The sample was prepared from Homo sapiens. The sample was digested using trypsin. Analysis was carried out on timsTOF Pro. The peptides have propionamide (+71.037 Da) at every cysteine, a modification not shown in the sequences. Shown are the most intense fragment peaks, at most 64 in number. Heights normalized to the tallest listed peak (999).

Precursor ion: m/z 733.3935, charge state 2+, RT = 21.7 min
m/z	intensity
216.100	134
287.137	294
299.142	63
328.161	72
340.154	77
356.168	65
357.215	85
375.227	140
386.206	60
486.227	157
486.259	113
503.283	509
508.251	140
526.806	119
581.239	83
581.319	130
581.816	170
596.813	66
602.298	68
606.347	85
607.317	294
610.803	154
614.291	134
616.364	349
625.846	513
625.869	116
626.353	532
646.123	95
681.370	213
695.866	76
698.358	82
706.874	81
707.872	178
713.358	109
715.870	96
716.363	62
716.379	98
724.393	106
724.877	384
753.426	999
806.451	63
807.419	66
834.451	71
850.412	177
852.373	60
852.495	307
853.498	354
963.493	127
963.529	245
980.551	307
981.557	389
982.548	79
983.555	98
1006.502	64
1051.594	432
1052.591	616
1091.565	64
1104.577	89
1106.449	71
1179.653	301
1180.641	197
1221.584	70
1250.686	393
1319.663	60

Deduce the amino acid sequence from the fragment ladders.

The precursor at m/z 733.3935 with charge 2+ has a neutral mass of 1464.772 Da.

From a start of water plus a proton (19.018), the y ions read from the C-terminal end:
y? 375.227: +356.209 = a gap of unknown composition
y? 503.283: +128.056 = Q
y? 616.364: +113.081 = L/I
y? 753.426: +137.062 = H
y? 852.495: +99.069 = V
y? 980.551: +128.056 = Q
y? 1051.594: +71.043 = A
y? 1179.653: +128.059 = Q
y? 1250.686: +71.033 = A
From: last y ion; to: whole peptide (MH+); difference: 215.09 = maybe N + T, or Q + S; order not shown

b fragments, read from the N-terminus, starting with one proton (1.007):
b2 216.100: +215.093 = maybe N + T, or Q + S; order not shown
b3 287.137: +71.037 = A
b5 486.227: +199.090 = maybe A + Q; order not shown
b6 614.291: +128.064 = Q
b7 713.358: +99.067 = V
b8 850.412: +137.054 = H
b9 963.493: +113.081 = L/I
b10 1091.565: +128.072 = Q
b12 1319.663: +228.098 = maybe D + L/I, or E + V, or M + P, or N + N; order not shown
Last b -> MH+ - H2O (whole peptide): 128.11 = K

Partial sequence: <gap 215.093>AQAQVHLQ<gap 228.098>K. L is written for L/I.

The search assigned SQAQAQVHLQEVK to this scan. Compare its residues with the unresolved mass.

Gap 215.093 -> SQ (215.091)
Gap 228.098 -> EV (228.111)
Calculated mass 1464.768 Da; observed 1464.772 Da.

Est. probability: 0.99
Peak annotations:
* 375.227 = y(3)
* 503.283 = y(4)
* 616.364 = y(5)
* 753.426 = y(6)
* 852.495 = y(7)
* 980.551 = y(8)
* 1051.594 = y(9)
* 1179.653 = y(10)
* 1250.686 = y(11)
* 625.846 = y(11)++
* 216.100 = b(2)
* 287.137 = b(3)
* 486.227 = b(5)
* 614.291 = b(6)
* 713.358 = b(7)
* 850.412 = b(8)
* 963.493 = b(9)
* 1091.565 = b(10)
* 610.803 = b(11)++
* 1319.663 = b(12)
* 357.215 = y(3)-H2O
* 486.259 = y(4)-NH3
* 963.529 = y(8)-NH3
* 581.319 = y(10)-H2O++
* 581.816 = y(10)-NH3++
* 681.370 = y(12)-NH3++
* 602.298 = b(11)-NH3++
* 724.393 = precursor-H2O++
* 724.877 = precursor-NH3++
* 328.161 = QAQ internal
* 508.251 = HLQE internal
* 626.353 = y(11)++ isotope